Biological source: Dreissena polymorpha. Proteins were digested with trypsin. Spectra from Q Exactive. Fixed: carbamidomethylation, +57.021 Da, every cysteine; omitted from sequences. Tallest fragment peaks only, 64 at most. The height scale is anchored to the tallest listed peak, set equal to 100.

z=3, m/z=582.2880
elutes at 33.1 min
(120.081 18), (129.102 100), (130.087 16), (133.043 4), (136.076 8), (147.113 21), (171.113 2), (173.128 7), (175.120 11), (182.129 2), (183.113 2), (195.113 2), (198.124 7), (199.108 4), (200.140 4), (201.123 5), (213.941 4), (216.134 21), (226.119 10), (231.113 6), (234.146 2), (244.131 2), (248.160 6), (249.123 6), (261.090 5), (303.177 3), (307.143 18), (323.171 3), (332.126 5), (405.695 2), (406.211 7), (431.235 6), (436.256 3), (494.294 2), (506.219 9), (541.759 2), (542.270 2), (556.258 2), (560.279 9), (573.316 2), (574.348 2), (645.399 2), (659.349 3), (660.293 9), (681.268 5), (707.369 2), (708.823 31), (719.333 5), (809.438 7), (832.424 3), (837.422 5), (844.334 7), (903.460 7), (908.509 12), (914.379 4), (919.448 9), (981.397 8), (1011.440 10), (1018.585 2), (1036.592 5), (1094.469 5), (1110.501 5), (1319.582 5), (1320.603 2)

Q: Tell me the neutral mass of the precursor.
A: By the relation M = (m/z − 1.00728) × 3, M is 1743.842 Da.

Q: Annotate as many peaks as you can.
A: {"y1+": 147.113, "y2+": 307.143, "y3+": 406.211, "y5+": 681.268, "y6+": 844.334, "y7+": 981.397, "y8+": 1094.469, "y10+": 1319.582, "y10++": 660.293, "y11++": 708.823, "b2+": 201.123, "y1-H2O+": 129.102, "y1-NH3+": 130.087, "b2-H2O+": 183.113, "a2+": 173.128, "int PPQ": 323.171, "int PPQL": 436.256, "int QLHY": 542.270, "int PPQLH": 573.316, "imm C(cam)": 133.043, "imm Y": 136.076}

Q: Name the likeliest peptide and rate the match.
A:
- ISKPPQLHYCDVCK - 0.99

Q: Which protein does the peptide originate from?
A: DZF domain-containing protein (DPMN_110979, A0A9D4QNK2), residues 220 to 233.